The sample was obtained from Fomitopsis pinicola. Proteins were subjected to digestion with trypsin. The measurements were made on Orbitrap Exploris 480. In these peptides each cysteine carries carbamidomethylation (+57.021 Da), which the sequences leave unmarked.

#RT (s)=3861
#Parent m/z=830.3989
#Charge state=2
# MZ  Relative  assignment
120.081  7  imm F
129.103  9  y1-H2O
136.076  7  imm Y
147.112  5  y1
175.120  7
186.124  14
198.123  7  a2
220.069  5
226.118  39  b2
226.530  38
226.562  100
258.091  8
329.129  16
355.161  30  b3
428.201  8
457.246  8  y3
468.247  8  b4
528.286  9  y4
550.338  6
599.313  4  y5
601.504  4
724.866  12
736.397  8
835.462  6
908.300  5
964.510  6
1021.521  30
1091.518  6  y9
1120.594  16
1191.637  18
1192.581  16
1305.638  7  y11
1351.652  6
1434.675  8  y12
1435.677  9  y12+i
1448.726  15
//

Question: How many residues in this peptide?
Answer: 14 residues long.

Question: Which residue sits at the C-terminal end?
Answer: Lysine, K.

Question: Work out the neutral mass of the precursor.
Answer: Using (m/z − 1.00728) × 2, the mass is 1658.783 Da.

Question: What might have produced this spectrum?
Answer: PQEITAEEYAAFYK (near certain)

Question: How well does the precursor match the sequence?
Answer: Against the calculated m/z of 830.3987, the error is +0.3 ppm.

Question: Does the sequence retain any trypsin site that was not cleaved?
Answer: None.

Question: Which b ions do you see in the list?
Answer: b2, b3 and b4.